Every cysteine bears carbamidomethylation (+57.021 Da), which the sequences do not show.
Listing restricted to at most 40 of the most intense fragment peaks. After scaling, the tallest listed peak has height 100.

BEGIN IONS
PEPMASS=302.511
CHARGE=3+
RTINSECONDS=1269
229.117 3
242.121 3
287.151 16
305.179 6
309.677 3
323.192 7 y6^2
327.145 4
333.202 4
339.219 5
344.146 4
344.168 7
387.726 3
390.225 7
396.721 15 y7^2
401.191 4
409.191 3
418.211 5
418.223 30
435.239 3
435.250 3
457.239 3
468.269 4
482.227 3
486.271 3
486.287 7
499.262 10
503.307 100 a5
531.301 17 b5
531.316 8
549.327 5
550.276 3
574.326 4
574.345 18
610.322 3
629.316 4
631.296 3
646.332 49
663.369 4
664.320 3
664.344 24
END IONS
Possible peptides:
#1 IFRGGIDK (confidence 90%)
Modified residues: none | Monoisotopic mass: 904.5131 Da | Bond coverage: 3 of 7 | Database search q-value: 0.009 | Protein: DRTGG domain-containing protein (NEF87_001704, A0ABY6HSH7) | Protein positions: 256-263 | Organism: Candidatus Lokiarchaeum | Measured neutral mass: 904.511 Da

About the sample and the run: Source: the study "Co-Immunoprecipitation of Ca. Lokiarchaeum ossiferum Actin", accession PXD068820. The sample derives from Candidatus Lokiarchaeum ossiferum. Sample details: material: formaldehyde-crosslinked cell lysate; treatment: anti-Lokiactin antibody pull-down; extract: immunoprecipitation, on-bead digest. The digestion used trypsin. The instrument used was timsTOF HT.